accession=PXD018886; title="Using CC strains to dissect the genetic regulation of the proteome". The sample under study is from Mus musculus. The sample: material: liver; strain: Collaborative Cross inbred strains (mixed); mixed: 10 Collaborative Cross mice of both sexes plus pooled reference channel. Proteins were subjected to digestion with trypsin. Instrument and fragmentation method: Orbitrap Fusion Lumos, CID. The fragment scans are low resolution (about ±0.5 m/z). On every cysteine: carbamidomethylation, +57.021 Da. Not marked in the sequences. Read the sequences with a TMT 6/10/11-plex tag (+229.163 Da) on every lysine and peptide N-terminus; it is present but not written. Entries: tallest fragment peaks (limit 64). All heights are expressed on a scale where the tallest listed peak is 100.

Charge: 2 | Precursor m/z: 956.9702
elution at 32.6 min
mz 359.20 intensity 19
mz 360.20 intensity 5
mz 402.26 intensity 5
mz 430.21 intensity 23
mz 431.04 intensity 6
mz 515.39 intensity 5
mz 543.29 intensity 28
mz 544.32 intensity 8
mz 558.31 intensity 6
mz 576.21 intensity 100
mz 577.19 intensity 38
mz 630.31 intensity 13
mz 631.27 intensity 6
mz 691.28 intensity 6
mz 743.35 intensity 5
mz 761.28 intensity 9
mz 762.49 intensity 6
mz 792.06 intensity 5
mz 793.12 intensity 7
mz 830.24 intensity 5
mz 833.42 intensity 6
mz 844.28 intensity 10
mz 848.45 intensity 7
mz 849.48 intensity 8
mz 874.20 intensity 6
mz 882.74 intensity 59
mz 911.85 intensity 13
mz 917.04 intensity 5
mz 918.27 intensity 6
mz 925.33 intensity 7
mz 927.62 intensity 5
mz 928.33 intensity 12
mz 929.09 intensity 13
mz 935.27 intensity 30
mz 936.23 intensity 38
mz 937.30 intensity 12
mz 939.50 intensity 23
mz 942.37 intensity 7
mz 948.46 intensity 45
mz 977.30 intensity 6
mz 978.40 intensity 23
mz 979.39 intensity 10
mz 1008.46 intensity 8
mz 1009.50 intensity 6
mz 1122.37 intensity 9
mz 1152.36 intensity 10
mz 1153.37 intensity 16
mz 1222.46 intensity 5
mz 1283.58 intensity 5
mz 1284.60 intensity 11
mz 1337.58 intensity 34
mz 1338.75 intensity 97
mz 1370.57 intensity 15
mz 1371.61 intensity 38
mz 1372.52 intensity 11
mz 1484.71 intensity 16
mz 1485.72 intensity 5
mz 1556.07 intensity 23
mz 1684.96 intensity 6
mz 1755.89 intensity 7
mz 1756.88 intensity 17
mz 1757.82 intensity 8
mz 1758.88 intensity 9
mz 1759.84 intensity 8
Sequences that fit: {"EAISMSCITN[Deamidated]GSGISR": "99%"}
Modifications: deamidation on N10
Calculated monoisotopic mass: 1911.9233 Da
Mass error: +1.3 ppm
Share of listed intensity explained: 37%
Bonds covered: 9 of 15
Species: Mus musculus
Measured neutral mass: 1911.926 Da
Residues the ladder does not order: I8-T9, G11-R16
Annotation:
mz 359.20 intensity 19 (b1)
mz 360.20 intensity 5 (b1 13C)
mz 402.26 intensity 5 (a2)
mz 430.21 intensity 23 (b2)
mz 431.04 intensity 6 (b2 13C)
mz 515.39 intensity 5 (a3)
mz 543.29 intensity 28 (b3)
mz 544.32 intensity 8 (b3 13C)
mz 558.31 intensity 6 (y6-H2O)
mz 576.21 intensity 100 (y6)
mz 577.19 intensity 38 (y6 13C)
mz 630.31 intensity 13 (b4)
mz 631.27 intensity 6 (b4 13C)
mz 691.28 intensity 6 (y7)
mz 743.35 intensity 5 (b5-H2O)
mz 761.28 intensity 9 (b5)
mz 762.49 intensity 6 (?)
mz 792.06 intensity 5 (?)
mz 793.12 intensity 7 (?)
mz 830.24 intensity 5 (b6-H2O)
mz 833.42 intensity 6 (?)
mz 844.28 intensity 10 (?)
mz 848.45 intensity 7 (b6)
mz 849.48 intensity 8 (?)
mz 874.20 intensity 6 (?)
mz 882.74 intensity 59 (?)
mz 911.85 intensity 13 (?)
mz 917.04 intensity 5 (?)
mz 918.27 intensity 6 (?)
mz 925.33 intensity 7 (?)
mz 927.62 intensity 5 (?)
mz 928.33 intensity 12 (?)
mz 929.09 intensity 13 (?)
mz 935.27 intensity 30 (?)
mz 936.23 intensity 38 (?)
mz 937.30 intensity 12 (?)
mz 939.50 intensity 23 (?)
mz 942.37 intensity 7 (?)
mz 948.46 intensity 45 (?)
mz 977.30 intensity 6 (?)
mz 978.40 intensity 23 (?)
mz 979.39 intensity 10 (?)
mz 1008.46 intensity 8 (b7)
mz 1009.50 intensity 6 (b7 13C)
mz 1122.37 intensity 9 (?)
mz 1152.36 intensity 10 (y11)
mz 1153.37 intensity 16 (?)
mz 1222.46 intensity 5 (b9)
mz 1283.58 intensity 5 (y12)
mz 1284.60 intensity 11 (?)
mz 1337.58 intensity 34 (b10)
mz 1338.75 intensity 97 (?)
mz 1370.57 intensity 15 (y13)
mz 1371.61 intensity 38 (?)
mz 1372.52 intensity 11 (?)
mz 1484.71 intensity 16 (?)
mz 1485.72 intensity 5 (?)
mz 1556.07 intensity 23 (?)
mz 1684.96 intensity 6 (?)
mz 1755.89 intensity 7 (?)
mz 1756.88 intensity 17 (?)
mz 1757.82 intensity 8 (?)
mz 1758.88 intensity 9 (?)
mz 1759.84 intensity 8 (?)